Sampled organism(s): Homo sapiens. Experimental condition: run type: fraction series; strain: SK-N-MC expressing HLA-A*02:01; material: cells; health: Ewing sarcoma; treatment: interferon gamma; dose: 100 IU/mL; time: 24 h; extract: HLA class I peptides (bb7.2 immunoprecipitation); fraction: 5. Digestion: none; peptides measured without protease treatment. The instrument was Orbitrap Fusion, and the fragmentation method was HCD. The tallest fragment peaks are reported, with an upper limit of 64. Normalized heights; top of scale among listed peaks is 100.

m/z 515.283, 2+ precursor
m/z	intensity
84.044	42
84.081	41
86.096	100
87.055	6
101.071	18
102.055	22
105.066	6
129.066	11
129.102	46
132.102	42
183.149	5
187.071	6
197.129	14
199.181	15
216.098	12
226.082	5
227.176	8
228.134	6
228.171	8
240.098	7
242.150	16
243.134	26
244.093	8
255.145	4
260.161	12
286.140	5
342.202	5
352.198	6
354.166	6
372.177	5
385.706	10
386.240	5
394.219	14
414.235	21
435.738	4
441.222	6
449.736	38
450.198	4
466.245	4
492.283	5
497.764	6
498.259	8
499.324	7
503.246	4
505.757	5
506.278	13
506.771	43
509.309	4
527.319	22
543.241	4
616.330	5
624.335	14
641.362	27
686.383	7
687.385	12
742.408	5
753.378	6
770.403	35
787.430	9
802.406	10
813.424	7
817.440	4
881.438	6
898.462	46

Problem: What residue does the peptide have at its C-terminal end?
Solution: L/I, that is, leucine or isoleucine.

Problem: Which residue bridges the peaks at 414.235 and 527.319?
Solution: The step is 113.084; leucine or isoleucine (L/I) has residue mass 113.084 and matches it.

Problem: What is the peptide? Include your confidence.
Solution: KVGELNEQL (confidence 99%)

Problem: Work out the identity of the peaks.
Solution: 132.102 (y1), 260.161 (y2), 503.246 (y4), 616.330 (y5), 228.171 (b2), 414.235 (b4), 527.319 (b5), 641.362 (b6), 770.403 (b7), 385.706 (b7^2), 898.462 (b8), 449.736 (b8^2), 242.150 (y2-18), 243.134 (y2-17), 372.177 (y3-17), 509.309 (b5-18), 624.335 (b6-17), 753.378 (b7-17), 881.438 (b8-17), 441.222 (b8-17^2), 386.240 (a4), 499.324 (a5), 742.408 (a7), 506.278 (precursor-18^2), 506.771 (precursor-17^2), 187.071 (int GE), 216.098 (int NE-28), 226.082 (int NE-18), 228.134 (int LN), 244.093 (int NE), 286.140 (int VGE), 84.044 (E-18 immonium), 84.081 (K-17 immonium), 86.096 (L/I immonium), 87.055 (N immonium), 101.071 (Q immonium), 102.055 (E immonium)